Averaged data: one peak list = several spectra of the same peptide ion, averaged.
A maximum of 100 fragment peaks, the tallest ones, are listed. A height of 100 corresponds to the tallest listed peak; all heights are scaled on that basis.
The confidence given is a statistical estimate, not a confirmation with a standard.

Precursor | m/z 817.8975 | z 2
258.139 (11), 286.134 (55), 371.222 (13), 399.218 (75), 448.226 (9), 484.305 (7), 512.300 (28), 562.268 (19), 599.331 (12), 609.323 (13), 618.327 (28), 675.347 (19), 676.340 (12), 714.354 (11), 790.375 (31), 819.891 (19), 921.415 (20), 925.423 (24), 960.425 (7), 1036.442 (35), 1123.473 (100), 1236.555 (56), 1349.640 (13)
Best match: DGLIISDMDLNLC[Carbamidomethyl]R
Certainty: very strong, 99%
Modified residues: carbamidomethylation on C13 | Molecular formula: C67H115N19O24S2 | Backbone bonds with an ion: 9 of 13 | Stretches of unproven order: D1-L3, L12-R14
Fragment ions: 258.139 [a3] | 286.134 [b3] | 371.222 [a4] | 399.218 [b4] | 448.226 [y3] | 484.305 [a5] | 512.300 [b5] | 562.268 [y4] | 599.331 [b6] | 675.347 [y5] | 676.340 [y5 M+1] | 714.354 [b7] | 790.375 [y6] | 921.415 [y7] | 960.425 [b9] | 1036.442 [y8] | 1123.473 [y9] | 1236.555 [y10] | 1349.640 [y11]

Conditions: The sample analysed here came from Zea mays. The data were collected using CID fragmentation.